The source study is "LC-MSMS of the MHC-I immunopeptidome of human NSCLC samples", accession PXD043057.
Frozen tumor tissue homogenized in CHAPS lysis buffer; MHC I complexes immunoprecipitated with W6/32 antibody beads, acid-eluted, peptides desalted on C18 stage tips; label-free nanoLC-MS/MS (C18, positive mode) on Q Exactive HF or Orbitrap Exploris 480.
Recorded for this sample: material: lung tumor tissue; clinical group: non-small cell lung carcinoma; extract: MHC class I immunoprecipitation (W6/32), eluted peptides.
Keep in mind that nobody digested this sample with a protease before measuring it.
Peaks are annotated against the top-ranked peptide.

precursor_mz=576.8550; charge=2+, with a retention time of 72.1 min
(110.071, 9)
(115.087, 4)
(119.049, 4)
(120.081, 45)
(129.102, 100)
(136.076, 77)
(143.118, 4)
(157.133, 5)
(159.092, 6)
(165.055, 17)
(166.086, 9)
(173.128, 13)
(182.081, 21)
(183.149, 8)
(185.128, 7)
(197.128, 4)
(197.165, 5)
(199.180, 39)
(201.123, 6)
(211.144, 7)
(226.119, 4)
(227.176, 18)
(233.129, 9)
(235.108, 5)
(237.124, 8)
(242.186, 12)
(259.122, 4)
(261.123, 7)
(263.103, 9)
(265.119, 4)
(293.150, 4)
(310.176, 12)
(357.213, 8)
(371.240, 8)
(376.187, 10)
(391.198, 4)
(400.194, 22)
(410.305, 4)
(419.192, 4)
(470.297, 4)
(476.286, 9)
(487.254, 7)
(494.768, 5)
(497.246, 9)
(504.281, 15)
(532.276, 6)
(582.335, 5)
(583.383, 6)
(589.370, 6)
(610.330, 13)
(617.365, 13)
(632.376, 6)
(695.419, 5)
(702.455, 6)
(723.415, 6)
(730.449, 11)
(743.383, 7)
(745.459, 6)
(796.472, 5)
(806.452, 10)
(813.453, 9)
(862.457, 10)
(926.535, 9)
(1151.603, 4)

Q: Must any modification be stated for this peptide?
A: No.

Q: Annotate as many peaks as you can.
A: y1 +Y 182.081, y2 +K 310.176, y6 813.453, y7 +L 926.535, b2 +LL 227.176, b5 +LKD 583.383, b6 +F 730.449, y2-NH3 293.150, b6-NH3^2 357.213, a2 199.180, a6 702.455, int(DFL) 376.187, int(KDF) 391.198, int(LLKD) 470.297, int(LKDF) 504.281, immonium F 120.081, immonium Y 136.076

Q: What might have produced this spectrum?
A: LLLKDFLKY
P(correct): 99%

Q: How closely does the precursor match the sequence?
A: Since the calculated m/z is 576.8550, the error works out to 0.0 ppm.

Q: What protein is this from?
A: Rho guanine nucleotide exchange factor 25 (ARHGEF25, Q86VW2), residues 300 to 308 (other genes whose proteins hold it: 1).

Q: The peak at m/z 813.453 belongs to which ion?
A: The signal at m/z 813.453 corresponds to y6, namely the last 6 residues (KDFLKY), charge 1+.

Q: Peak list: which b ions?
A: b2, b5 and b6.